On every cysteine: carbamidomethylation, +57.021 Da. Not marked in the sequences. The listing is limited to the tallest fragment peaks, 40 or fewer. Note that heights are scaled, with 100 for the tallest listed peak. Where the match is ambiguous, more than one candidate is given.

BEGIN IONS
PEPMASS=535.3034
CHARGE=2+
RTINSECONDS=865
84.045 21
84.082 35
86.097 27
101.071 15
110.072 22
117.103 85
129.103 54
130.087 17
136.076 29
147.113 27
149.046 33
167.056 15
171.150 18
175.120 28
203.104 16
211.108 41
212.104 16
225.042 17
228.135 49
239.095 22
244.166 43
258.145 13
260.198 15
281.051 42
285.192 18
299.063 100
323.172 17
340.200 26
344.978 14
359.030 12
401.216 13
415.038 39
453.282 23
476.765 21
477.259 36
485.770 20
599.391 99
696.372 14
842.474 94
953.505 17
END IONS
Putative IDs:
* VQGADPNKLK | near certain, 99%
Modifications: none; Calculated mass: 1068.5928 Da; Mass error: -0.5 ppm; Matched intensity: 50%; Backbone bonds with an ion: 5 of 9; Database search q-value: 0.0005; Observed mass: 1068.592 Da; Residues whose order the peaks leave open: G3-D5, P6-K8
Fragment ions: 599.391 -> y5; 842.474 -> y8; 129.103 -> y1-H2O; 228.135 -> b2; 211.108 -> b2-NH3; 477.259 -> y9-NH3++; 84.082 -> immonium K-NH3; 86.097 -> immonium L/I; 147.113 -> y1; 340.200 -> internal PNK; 453.282 -> internal PNKL; 476.765 -> y9-H2O++; 84.045 -> immonium Q-NH3; 485.770 -> y9++; 953.505 -> y9-NH3; 130.087 -> y1-NH3; 101.071 -> immonium Q; 260.198 -> y2

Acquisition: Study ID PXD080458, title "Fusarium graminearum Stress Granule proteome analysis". Sample species: Fusarium graminearum. Experimental condition: extract: stress granule-enriched fraction. Peptides were produced with trypsin as the protease. Data acquired on Q Exactive.